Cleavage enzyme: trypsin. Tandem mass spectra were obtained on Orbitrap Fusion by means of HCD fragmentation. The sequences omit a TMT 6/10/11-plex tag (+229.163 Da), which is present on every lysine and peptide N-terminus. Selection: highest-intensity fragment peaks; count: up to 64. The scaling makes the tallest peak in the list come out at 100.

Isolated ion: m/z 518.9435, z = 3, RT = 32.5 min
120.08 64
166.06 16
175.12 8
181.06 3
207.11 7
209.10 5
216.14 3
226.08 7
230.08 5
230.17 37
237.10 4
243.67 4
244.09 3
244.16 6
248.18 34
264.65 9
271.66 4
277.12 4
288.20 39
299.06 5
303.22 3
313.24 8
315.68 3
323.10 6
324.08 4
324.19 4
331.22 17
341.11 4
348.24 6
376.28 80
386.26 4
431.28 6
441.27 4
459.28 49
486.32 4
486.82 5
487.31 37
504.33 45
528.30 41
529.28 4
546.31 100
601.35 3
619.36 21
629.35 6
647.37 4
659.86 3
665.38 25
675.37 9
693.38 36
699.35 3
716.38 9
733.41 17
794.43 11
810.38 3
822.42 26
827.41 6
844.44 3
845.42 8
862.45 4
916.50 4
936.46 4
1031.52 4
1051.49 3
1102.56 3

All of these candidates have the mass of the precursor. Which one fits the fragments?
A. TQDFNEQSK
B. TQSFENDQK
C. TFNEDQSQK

Option B: TQSFENDQK. Matching the b and y ions to the spectrum gives 3 for A, 12 for B and 4 for C.

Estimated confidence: 99%
Assignments: immonium F 120.08 | internal EN-H2O 226.08 | internal ND 230.08 | whole tag 230.17 | internal EN 244.09 | y2-NH3²⁺ 244.16 | internal FE 277.12 | a1 303.22 | b1 331.22 | y1 376.28 | a2 431.28 | b2-H2O 441.27 | b2 459.28 | y2-H2O 486.32 | y2-NH3 487.31 | y2 504.33 | b3-H2O 528.30 | b3-NH3 529.28 | b3 546.31 | y3-H2O 601.35 | y3 619.36 | a4 665.38 | b4-H2O 675.37 | b4 693.38 | y4-NH3 716.38 | y4 733.41 | a5 794.43 | b5 822.42 | y5-H2O 844.44 | y5-NH3 845.42 | y5 862.45 | b6 936.46 | b7 1051.49